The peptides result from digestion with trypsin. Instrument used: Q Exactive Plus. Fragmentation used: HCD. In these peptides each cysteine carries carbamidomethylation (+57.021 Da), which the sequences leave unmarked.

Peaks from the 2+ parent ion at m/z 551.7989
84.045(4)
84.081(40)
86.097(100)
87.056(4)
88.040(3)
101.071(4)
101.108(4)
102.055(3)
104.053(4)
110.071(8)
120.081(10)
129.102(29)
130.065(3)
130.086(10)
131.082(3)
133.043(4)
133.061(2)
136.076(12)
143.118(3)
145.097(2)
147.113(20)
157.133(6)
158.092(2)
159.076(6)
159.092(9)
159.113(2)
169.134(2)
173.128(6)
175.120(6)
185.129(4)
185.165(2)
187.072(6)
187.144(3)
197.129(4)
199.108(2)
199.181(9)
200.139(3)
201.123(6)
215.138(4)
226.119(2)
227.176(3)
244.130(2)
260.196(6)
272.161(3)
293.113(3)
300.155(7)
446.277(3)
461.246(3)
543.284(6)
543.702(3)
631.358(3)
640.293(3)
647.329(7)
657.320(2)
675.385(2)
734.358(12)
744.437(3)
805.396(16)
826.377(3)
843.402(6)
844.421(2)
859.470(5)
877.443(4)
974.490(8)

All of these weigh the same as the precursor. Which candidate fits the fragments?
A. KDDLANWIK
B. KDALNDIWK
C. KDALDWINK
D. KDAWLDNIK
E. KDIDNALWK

KDDLANWIK, choice A. b and y ions matched to peaks: 11 for A, 6 for B, 5 for C, 6 for D and 7 for E.

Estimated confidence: almost certain
Annotated peaks:
- y1, 147.113
- y2, 260.196
- y3, 446.277
- y5, 631.358
- y6, 744.437
- y7, 859.470
- y8, 974.490
- b2, 244.130
- b5, 543.284
- b6, 657.320
- b7, 843.402
- y1-H2O, 129.102
- y1-NH3, 130.086
- b2-H2O, 226.119
- b6-NH3, 640.293
- b7-NH3, 826.377
- a1, 101.108
- internal LA-CO, 157.133
- internal LA, 185.129
- internal DLA, 300.155
- Imm-K-NH3, 84.081
- Imm-L/I, 86.097
- Imm-N, 87.056
- Imm-D, 88.040
- Imm-W, 159.092